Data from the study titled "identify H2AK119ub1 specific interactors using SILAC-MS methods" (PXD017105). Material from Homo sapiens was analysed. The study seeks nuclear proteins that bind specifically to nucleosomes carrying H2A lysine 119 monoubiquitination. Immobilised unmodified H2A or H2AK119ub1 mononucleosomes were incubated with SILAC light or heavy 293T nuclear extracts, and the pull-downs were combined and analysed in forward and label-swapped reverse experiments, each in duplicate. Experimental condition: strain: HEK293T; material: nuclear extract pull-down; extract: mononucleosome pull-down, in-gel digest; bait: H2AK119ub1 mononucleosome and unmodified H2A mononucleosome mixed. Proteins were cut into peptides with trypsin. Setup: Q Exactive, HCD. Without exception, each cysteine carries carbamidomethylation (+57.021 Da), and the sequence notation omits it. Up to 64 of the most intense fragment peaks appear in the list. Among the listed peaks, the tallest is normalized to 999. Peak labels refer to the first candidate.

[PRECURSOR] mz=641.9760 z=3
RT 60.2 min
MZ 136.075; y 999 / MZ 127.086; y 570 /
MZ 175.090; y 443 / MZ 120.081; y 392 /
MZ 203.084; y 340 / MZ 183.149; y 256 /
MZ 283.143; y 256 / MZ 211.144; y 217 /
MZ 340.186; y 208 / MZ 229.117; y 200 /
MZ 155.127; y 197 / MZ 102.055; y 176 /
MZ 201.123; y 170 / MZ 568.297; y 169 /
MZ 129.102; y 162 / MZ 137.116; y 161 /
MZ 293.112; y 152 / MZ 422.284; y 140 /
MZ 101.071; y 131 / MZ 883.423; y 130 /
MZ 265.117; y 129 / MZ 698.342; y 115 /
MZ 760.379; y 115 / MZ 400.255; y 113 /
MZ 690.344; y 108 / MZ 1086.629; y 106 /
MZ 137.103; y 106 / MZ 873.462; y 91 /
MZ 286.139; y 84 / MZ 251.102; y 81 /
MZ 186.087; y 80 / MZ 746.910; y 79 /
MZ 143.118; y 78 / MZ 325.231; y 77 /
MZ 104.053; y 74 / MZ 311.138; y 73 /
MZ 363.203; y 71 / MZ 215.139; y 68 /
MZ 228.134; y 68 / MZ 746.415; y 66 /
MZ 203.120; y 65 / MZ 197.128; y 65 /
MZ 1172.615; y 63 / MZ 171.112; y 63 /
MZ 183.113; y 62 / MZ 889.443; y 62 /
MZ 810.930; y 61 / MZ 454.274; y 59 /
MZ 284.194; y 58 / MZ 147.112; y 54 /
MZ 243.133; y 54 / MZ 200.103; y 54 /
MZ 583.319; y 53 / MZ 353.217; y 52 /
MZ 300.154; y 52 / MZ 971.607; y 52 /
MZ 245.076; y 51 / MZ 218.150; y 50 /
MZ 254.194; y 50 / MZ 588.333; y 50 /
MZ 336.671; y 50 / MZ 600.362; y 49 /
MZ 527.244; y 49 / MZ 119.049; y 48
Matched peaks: 101.071: immonium Q; 102.055: immonium E; 120.081: immonium F; 136.075: immonium Y; 137.116: y1-H2O; 155.127: y1; 254.194: y2; 283.143: a2; 300.154: int EAV; 311.138: b2; 325.231: y3; 340.186: int PLE; 454.274: y4; 568.297: int PLEID; 583.319: y5; 698.342: y6; 883.423: y8
Candidates, best first:
#1 FYPLEIDYGQDEEAVK[Label:13C(6)15N(2)], very strong
Mods: a heavy SILAC label on K16 | Precursor error: +1.7 ppm | Intensity explained: 38% | Bonds covered: 8 of 15 | Taxon: Homo sapiens | Stretches of unproven order: F1-Y2, P3-Y8, G9-Q10